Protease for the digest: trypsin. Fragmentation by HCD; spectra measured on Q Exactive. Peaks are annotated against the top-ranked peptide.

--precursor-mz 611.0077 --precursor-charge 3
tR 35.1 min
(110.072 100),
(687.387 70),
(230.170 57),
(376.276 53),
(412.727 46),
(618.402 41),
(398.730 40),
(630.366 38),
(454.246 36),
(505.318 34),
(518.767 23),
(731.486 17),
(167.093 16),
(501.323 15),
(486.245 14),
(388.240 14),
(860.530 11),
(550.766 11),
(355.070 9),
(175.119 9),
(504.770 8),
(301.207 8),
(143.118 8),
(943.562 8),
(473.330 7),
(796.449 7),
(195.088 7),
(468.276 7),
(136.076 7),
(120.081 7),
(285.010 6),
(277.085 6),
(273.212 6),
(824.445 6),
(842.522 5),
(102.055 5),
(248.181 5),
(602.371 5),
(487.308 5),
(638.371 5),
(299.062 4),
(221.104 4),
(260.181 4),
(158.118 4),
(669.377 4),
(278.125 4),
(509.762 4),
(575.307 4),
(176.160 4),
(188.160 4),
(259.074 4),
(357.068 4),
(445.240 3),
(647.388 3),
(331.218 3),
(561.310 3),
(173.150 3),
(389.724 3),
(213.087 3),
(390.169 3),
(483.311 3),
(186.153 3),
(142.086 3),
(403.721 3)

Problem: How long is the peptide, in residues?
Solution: 12 residues in total.

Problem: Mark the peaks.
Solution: 376.28: y1+, 505.32: y2+, 618.40: y3+, 731.49: y4+, 860.53: y5+, 301.21: b1+, 388.24: b2+, 501.32: b3+, 630.37: b4+, 687.39: b5+, 824.45: b6+, 412.73: b6++, 486.25: b7++, 550.77: b8++, 487.31: y2-H2O+, 842.52: y5-H2O+, 943.56: y6-CH4SO+, 483.31: b3-H2O+, 669.38: b5-H2O+, 403.72: b6-H2O++, 273.21: a1+, 473.33: a3+, 602.37: a4+, 796.45: a6+, 167.09: internal GH-CO, 195.09: internal GH, 259.07: internal M(+15.99)E-H2O, 277.09: internal M(+15.99)E, 390.17: internal M(+15.99)EI, 102.06: imm E, 110.07: imm H, 230.17: whole tag

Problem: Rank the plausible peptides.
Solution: (+229.16)-ASLEGHM(+15.99)EILEK(+229.16)
Confidence: 99%